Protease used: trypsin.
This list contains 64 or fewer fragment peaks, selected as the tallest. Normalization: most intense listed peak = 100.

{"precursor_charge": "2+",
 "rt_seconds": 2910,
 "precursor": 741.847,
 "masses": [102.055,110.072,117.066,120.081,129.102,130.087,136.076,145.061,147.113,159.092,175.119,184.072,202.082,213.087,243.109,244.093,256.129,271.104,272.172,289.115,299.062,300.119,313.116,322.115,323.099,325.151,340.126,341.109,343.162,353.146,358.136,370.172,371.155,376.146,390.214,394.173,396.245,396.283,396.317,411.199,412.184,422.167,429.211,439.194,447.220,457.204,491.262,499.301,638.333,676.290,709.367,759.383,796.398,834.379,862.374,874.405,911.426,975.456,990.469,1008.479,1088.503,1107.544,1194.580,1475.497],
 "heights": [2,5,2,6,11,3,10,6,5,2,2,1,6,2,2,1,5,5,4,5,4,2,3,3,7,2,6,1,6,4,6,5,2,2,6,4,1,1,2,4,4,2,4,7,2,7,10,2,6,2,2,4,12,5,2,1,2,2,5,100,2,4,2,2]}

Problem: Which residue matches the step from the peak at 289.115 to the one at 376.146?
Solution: Observed 87.031, residue mass 87.032, matched to serine (S).

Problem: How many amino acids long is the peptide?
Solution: 15 residues in total.

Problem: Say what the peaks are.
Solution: y1 +K at 147.113, y3 +GW at 390.214, y4 +T at 491.262, y5 +F at 638.333, y6 +A at 709.367, y7 +S at 796.398, y8 +D at 911.426, y9 +P at 1008.479, y10 +V at 1107.544, y11 +S at 1194.580, b2 +SG at 145.061, b3 +G at 202.082, b4 +S at 289.115, b5 +S at 376.146, y1-18 at 129.102, y1-17 at 130.087, y9-18 at 990.469, b3-18 at 184.072, b4-18 at 271.104, b5-18 at 358.136, b6-18 at 457.204, a2 at 117.066, int(PD) at 213.087, int(PDS) at 300.119, int(PDSA) at 371.155, imm(F) at 120.081, imm(W) at 159.092

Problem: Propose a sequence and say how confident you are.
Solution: SGGSSVPDSAFTGWK, 0.99

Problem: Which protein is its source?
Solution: ATP synthase F0 subunit 8 (c6091_g2_i1, A0A146MGC6), residues 2 to 16.

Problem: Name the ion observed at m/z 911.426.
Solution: The identity of the m/z 911.426 peak is y8: the last 8 residues (DSAFTGWK), charge 1+.

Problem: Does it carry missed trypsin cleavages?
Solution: Missed cleavages: none.

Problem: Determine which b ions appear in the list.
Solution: b2, b3, b4 and b5.